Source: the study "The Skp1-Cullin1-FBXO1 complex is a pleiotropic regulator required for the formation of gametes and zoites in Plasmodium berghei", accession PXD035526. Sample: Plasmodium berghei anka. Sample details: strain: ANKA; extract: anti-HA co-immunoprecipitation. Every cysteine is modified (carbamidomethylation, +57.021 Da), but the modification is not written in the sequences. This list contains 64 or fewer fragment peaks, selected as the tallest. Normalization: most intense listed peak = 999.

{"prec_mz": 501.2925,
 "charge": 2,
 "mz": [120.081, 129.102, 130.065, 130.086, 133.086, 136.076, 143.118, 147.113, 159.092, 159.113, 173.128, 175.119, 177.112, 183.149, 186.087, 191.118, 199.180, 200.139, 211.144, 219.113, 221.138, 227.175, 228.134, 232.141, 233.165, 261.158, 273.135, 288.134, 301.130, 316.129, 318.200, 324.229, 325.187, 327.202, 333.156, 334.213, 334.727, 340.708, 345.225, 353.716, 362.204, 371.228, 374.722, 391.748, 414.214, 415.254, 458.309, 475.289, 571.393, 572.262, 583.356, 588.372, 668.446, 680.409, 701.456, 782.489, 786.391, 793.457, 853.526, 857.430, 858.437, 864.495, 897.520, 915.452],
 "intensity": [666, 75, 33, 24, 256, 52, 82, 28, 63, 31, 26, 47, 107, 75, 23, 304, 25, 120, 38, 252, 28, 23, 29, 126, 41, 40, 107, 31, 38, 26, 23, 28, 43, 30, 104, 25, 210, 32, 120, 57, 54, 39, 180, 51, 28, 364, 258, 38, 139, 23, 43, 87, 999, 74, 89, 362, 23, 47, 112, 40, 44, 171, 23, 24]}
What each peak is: y(6) = 668.446, imm(F) = 120.081, y(7) = 782.489, a(2) = 191.118, y(4) = 458.309, b(2) = 219.113, y(6)++ = 334.727, y(5) = 571.393, y(2) = 232.141, y(3) = 345.225, y(8) = 853.526, b(3) = 333.156, internal PI-CO = 183.149, y(7)++ = 391.748, y(1) = 175.119, internal NPI = 325.187, internal PI = 211.144, internal PIL = 324.229, b(3)-NH3 = 316.129, internal IL-CO = 199.180, internal IL = 227.175, internal AN = 186.087
Assignment: FANPILIGR at M+1
How sure: 75%
Runners-up: FAN(+0.98)PILIGR, 10%
A deamidated peptide is hard to tell from a heavier isotope of the unmodified one.
Neutral mass: 1000.570 Da (M+1 peak)